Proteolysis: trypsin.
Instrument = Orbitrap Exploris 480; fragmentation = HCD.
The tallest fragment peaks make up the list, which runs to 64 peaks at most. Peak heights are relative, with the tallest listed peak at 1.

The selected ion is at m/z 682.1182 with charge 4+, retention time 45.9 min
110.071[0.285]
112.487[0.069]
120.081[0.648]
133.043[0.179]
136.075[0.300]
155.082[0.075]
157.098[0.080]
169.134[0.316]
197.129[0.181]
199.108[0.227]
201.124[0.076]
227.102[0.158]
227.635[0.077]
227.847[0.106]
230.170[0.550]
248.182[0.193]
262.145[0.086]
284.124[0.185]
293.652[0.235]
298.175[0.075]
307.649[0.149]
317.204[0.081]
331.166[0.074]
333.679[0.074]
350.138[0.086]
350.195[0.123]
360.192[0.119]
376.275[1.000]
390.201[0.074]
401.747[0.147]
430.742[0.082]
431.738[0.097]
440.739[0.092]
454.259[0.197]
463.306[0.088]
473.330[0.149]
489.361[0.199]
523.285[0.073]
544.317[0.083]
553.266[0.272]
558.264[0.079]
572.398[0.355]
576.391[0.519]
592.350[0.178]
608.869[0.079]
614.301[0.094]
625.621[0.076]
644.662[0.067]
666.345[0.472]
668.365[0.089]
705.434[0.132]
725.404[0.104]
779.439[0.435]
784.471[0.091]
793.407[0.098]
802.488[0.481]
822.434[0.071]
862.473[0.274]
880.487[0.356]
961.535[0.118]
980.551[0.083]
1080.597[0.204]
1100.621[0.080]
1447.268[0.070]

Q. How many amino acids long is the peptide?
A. 21 residues in total.

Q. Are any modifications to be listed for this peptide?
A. Yes, the following: a TMT 6/10/11-plex tag on the N-terminus, carbamidomethylation on C1 and a TMT 6/10/11-plex tag on K21.

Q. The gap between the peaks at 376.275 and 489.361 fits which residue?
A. Here the gap is 113.086, a match for leucine or isoleucine (L/I) with its residue mass of 113.084.

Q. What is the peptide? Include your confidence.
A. (+229.16)-C(+57.02)YLITVTPVYADGPGSPESIK(+229.16) (99%)

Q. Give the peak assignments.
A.
* 376.275 = y1
* 230.170 = cleaved tag
* 576.391 = y3
* 802.488 = y5
* 666.345 = b3
* 779.439 = b4
* 880.487 = b5
* 169.134 = PV-CO internal
* 136.075 = imm(Y)
* 862.473 = b5-H2O
* 553.266 = b2
* 199.108 = TP internal
* 1080.597 = b7
* 489.361 = y2
* 197.129 = PV internal
* 133.043 = imm(C(cam))
* 227.102 = PE internal
* 401.747 = y5++
* 705.434 = y4
* 360.192 = PVY internal
* 961.535 = b6-H2O
* 784.471 = y5-H2O
* 1100.621 = y9
* 201.124 = TV internal
* 298.175 = VTP internal
* 155.082 = GP internal
* 390.201 = b1

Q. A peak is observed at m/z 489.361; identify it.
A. m/z 489.361 is y2: the last 2 residues (IK), charge 1+.

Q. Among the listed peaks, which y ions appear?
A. y1, y2, y3, y4, y5 and y9.